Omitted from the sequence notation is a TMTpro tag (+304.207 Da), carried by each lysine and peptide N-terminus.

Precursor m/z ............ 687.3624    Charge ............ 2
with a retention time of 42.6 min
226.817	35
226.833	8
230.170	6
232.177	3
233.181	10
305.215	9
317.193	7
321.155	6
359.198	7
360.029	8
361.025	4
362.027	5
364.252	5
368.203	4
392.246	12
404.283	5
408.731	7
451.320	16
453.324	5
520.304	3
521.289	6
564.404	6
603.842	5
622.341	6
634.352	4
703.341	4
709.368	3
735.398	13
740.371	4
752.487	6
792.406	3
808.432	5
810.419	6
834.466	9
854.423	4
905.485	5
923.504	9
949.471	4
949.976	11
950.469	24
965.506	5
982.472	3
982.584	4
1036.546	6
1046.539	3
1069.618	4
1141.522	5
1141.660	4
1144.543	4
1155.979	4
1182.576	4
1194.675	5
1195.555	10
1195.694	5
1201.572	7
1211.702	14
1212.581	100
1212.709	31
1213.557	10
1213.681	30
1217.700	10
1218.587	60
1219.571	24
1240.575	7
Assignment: SQNTVMAYR
Estimated confidence: probable
Modifications: only the fixed ones
Formula: C52[13C]7H97N15[15N]2O18S
Theoretical neutral mass: 1372.7094 Da
Explained intensity: 13%
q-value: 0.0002
Precursor neutral mass: 1372.710 Da
Peaks accounted for:
* 305.215 = tag ion
* 321.155 = y(2)-NH3
* 364.252 = a(1)
* 392.246 = b(1)
* 520.304 = b(2)
* 634.352 = b(3)
* 735.398 = b(4)
* 740.371 = y(6)
* 834.466 = b(5)
* 854.423 = y(7)
* 965.506 = b(6)
* 982.472 = y(8)
* 1036.546 = b(7)
* 1182.576 = b(8)-NH3

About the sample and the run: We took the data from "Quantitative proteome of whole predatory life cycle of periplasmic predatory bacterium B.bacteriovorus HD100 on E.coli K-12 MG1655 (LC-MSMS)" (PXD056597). Source organism: Bdellovibrio bacteriovorus HD100. Experimental condition: strain: HD100 and K-12 MG1655; material: cell pellet; genotype: wild type; medium: Ca/HEPES buffer. Digested with trypsin. Source instrument: Orbitrap Fusion Lumos.